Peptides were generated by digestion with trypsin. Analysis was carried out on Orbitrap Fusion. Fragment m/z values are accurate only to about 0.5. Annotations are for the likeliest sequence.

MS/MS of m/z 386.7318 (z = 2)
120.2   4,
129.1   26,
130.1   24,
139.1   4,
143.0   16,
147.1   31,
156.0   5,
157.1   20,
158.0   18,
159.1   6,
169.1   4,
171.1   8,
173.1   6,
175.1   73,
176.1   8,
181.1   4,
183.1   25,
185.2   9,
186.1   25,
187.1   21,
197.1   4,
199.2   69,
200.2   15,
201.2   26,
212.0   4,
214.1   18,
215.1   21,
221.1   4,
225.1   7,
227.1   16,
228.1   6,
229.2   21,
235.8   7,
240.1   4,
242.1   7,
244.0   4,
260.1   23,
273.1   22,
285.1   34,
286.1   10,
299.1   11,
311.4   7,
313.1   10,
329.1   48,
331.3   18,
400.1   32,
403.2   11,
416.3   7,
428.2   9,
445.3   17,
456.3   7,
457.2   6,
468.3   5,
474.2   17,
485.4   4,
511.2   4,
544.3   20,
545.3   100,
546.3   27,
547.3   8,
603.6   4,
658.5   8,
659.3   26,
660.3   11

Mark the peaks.
147.1 [y1 +K], 260.1 [y2 +L], 331.3 [y3 +A], 445.3 [y4 +N], 544.3 [y5 +V], 659.3 [y6 +D], 229.2 [b2 +LD], 129.1 [y1-H2O], 242.1 [y2-H2O], 428.2 [y4-NH3], 201.2 [a2], 660.3 [y6 M+1]

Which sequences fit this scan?
LDVNALK (confidence 99%)

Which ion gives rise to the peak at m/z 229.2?
mz=229.2; ion=b2; description=the first 2 residues (LD), charge 1+